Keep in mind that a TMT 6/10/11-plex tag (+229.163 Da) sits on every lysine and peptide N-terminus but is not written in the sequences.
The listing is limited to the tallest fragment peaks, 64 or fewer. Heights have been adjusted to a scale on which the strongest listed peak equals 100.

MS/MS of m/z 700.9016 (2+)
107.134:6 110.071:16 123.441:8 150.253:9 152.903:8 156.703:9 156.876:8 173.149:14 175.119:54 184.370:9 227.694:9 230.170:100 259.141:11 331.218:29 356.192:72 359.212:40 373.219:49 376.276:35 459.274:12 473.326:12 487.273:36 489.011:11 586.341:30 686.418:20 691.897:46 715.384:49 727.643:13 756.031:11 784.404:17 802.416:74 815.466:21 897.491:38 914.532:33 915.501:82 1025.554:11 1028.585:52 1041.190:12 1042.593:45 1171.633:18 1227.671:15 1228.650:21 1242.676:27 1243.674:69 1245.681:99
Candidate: EQVESLLPTR
Conf.: 99%
Elemental formula: C58[13C]4H106N15[15N]O20; Share of listed intensity explained: 67%; Backbone bonds with an ion: 8 of 9; Neutral mass: 1399.789 Da; Residues the ladder does not order: P8-T9
Fragment annotation:
107.134 6 unknown
110.071 16 unknown
123.441 8 unknown
150.253 9 unknown
152.903 8 unknown
156.703 9 unknown
156.876 8 unknown
173.149 14 unknown
175.119 54 y1
184.370 9 unknown
227.694 9 unknown
230.170 100 whole tag
259.141 11 y2-17
331.218 29 a1
356.192 72 y3-17
359.212 40 b1
373.219 49 y3
376.276 35 unknown
459.274 12 a2
473.326 12 unknown
487.273 36 b2
489.011 11 unknown
586.341 30 b3
686.418 20 y6
691.897 46 p-18^2
715.384 49 b4
727.643 13 unknown
756.031 11 unknown
784.404 17 b5-18
802.416 74 b5
815.466 21 y7
897.491 38 b6-18
914.532 33 y8
915.501 82 b6
1025.554 11 unknown
1028.585 52 b7
1041.190 12 unknown
1042.593 45 y9
1171.633 18 unknown
1227.671 15 unknown
1228.650 21 unknown
1242.676 27 unknown
1243.674 69 unknown
1245.681 99 unknown

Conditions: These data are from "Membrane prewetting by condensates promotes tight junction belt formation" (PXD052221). The origin of the sample is Canis lupus familiaris. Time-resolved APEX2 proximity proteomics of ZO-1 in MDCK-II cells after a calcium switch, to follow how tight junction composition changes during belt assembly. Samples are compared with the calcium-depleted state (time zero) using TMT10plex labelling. Conditions of this sample: strain: MDCK-II. The protein sample was treated with trypsin for digestion. Run on Orbitrap Fusion Lumos.